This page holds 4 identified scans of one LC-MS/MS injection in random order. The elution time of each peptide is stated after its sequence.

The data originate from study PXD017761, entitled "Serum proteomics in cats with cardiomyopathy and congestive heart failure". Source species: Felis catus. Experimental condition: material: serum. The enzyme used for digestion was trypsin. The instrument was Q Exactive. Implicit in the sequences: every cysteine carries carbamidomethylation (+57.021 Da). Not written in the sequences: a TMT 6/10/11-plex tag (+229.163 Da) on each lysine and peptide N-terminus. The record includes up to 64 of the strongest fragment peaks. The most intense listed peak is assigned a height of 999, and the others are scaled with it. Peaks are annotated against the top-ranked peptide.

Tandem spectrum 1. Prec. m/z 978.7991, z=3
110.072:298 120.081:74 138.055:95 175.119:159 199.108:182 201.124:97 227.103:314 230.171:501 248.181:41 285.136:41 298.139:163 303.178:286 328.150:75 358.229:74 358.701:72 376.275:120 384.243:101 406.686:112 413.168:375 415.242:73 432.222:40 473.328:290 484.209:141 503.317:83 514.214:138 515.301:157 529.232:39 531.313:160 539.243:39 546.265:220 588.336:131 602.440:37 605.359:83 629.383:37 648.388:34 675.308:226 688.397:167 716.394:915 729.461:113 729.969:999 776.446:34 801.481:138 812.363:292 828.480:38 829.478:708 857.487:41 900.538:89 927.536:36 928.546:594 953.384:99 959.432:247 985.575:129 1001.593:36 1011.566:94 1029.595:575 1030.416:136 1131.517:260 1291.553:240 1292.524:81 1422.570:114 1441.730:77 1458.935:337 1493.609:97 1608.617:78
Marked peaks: y1 +R (175.119), y2 +Q (303.178), y3 +E (432.222), y4 +N (546.265), y5 +E (675.308), y6 +H (812.363), y6^2+ (406.686), y7 +F (959.432), y9 +TA (1131.517), y10 +C (1291.553), y12 +AM (1493.609), y16^2+ (953.384), b2 +PG (384.243), b3 +F (531.313), b4 +G (588.336), b5 +Q (716.394), b6 +L (829.478), b7 +V (928.546), b8 +T (1029.595), y4-NH3 (529.232), a3 (503.317), a5 (688.397), a6 (801.481), a8 (1001.593), int(TP) (199.108), int(VT) (201.124), int(PE) (227.103), int(FH) (285.136), int(PEA) (298.139), int(TPE) (328.150), int(PEAD) (413.168), H immonium (110.072), F immonium (120.081), tag ion (230.171)
Proposed peptide: PGFGQLVTPEADAMCTAFHENEQR
ID confidence: 99%
tR = 87.5 min

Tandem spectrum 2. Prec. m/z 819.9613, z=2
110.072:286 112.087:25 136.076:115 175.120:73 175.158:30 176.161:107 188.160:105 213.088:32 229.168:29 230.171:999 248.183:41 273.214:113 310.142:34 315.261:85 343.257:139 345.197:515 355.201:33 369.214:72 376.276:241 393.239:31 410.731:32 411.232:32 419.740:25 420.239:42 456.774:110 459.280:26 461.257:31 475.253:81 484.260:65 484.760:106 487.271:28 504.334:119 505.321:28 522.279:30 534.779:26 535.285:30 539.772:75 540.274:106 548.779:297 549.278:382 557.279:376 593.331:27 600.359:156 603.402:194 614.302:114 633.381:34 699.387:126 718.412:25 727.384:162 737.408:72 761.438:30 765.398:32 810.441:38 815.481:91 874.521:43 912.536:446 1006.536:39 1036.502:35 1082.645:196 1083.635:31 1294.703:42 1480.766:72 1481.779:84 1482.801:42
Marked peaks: y1 +K (376.276), y2 +Q (504.334), y3 +V (603.402), y5 +PD (815.481), y6 +P (912.536), y6^2+ (456.774), y8 +GL (1082.645), y10 +PN[+0.9840] (1294.703), b1 +D (345.197), b3 +PN[+0.9840] (557.279), b4 +G (614.302), b5 +L (727.384), b8 +PPD (1036.502), a5 (699.387), int(PPD) (310.142), tag ion (230.171)
Proposed peptide: DPN[+0.9840]GLPPDVQK
ID confidence: 99%
tR = 65.7 min

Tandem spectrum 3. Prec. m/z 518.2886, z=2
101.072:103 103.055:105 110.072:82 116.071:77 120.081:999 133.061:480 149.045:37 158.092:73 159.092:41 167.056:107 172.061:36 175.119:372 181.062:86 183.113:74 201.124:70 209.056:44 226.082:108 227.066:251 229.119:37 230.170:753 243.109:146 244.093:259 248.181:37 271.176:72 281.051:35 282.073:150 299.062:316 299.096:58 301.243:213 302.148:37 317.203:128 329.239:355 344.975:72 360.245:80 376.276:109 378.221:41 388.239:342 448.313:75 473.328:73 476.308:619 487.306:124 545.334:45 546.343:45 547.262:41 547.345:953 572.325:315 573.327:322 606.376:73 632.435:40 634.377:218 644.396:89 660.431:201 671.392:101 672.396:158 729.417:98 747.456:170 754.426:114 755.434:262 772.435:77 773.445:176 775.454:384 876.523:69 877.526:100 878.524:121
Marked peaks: y1 +N (133.061), b1 +V (329.239), b2 +F (476.308), b3 +A (547.345), b4 +L (660.431), b5 +D (775.454), y2-H2O (243.109), y2-NH3 (244.093), a1 (301.243), a2 (448.313), a4 (632.435), a5 (747.456), Q immonium (101.072), F immonium (120.081), tag ion (230.170)
Proposed peptide: VFALDQN
ID confidence: 98%
tR = 83.5 min

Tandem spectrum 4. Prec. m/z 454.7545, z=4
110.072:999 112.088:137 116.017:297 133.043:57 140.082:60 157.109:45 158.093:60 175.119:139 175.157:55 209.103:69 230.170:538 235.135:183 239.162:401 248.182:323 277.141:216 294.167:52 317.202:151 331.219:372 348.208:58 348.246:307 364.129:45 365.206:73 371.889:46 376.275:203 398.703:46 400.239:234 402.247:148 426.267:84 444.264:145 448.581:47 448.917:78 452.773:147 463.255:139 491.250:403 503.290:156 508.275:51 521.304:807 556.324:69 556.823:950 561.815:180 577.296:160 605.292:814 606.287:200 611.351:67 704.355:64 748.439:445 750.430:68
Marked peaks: y1 +K (376.275), y2^2+ +T (239.162), y5 +PSS (748.439), y6^2+ +R (452.773), y7^2+ +H (521.304), y8^2+ +A (556.823), b1 +T (331.219), b2 +C (491.250), b3 +N (605.292), b4 +V (704.355), y6-NH3^2+ (444.264), a2 (463.255), a3 (577.296), int(AH) (209.103), int(HR) (294.167), int(AHR) (365.206), H immonium (110.072), R-NH3 immonium (112.088), C(cam) immonium (133.043), tag ion (230.170)
Proposed peptide: TCNVAHRPSSTK
ID confidence: 99%
tR = 38.0 min